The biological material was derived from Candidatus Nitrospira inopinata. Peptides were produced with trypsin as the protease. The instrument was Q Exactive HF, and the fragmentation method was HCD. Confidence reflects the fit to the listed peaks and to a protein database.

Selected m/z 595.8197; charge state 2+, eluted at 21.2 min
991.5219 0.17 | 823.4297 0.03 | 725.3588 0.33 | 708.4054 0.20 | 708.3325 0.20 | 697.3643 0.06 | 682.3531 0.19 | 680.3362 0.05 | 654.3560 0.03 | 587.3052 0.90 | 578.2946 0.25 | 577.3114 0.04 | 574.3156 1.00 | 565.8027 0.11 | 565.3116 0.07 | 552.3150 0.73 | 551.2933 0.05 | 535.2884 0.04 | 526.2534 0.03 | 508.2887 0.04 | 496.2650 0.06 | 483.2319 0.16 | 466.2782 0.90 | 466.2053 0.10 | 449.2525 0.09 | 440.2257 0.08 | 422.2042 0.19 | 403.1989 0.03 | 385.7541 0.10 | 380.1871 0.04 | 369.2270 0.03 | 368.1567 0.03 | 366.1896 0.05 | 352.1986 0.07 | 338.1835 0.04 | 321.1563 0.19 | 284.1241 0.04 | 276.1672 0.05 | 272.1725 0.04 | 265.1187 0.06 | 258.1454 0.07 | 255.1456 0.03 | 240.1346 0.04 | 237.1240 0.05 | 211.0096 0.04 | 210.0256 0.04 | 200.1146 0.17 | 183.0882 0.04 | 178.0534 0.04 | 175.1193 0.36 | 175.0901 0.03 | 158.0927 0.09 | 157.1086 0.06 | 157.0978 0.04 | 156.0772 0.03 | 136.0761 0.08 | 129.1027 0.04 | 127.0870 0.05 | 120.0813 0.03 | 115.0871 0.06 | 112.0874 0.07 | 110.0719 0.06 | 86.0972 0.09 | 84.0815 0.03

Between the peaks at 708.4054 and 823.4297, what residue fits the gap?
A residue mass of 115.0269, that of aspartate (D), matches the observed gap of 115.0243.

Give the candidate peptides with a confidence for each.
[+43.0058]-RPADLEPPPR (85%); or other (15%)

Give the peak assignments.
175.1193 y1; 272.1725 y2; 369.2270 y3; 466.2782 y4; 708.4054 y6; 823.4297 y7; 991.5219 y9; 496.2650 y9^2; 200.1146 b1; 483.2319 b4; 725.3588 b6; 157.1086 y1-H2O; 158.0927 y1-NH3; 255.1456 y2-NH3; 352.1986 y3-NH3; 449.2525 y4-NH3; 577.3114 y5-H2O; 466.2053 b4-NH3; 708.3325 b6-NH3; 403.1989 b7-NH3^2; 697.3643 a6; 587.3052 prec-NH3^2; 284.1241 internal PAD; 526.2534 internal PADLE; 86.0972 Imm-L/I; 112.0874 Imm-R-NH3

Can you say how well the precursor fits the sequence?
+3.8 ppm, based on a calculated m/z of 595.8175.